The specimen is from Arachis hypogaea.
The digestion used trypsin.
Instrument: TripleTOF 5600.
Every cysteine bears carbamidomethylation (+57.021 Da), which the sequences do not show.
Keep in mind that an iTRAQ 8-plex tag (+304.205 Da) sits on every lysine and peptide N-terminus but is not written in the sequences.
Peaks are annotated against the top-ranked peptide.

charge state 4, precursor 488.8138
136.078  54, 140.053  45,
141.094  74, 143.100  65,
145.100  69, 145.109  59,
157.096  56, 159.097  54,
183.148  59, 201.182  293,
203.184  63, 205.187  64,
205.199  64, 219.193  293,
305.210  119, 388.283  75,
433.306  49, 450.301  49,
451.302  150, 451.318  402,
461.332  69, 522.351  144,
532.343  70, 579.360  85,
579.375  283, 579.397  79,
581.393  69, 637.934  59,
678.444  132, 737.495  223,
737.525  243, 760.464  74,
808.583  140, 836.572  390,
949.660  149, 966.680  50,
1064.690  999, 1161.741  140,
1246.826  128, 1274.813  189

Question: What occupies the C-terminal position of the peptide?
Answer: Lysine, K.

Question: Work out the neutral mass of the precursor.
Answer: It is 1951.226 Da, since (m/z − 1.00728) × 4 gives that value.

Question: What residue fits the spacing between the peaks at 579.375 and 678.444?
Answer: The separation is 99.069, consistent with valine (V) at residue mass 99.068.

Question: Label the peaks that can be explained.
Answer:
m/z 451.318: y1
m/z 522.351: y2
m/z 579.375: y3
m/z 678.444: y4
m/z 836.572: b2
m/z 949.660: b3
m/z 1064.690: b4
m/z 1161.741: b5
m/z 1274.813: b6
m/z 433.306: y1-H2O
m/z 808.583: a2
m/z 1246.826: a6
m/z 157.096: int(VG)
m/z 305.210: intact tag

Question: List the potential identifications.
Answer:
1. KVIDPLVGAK, 0.99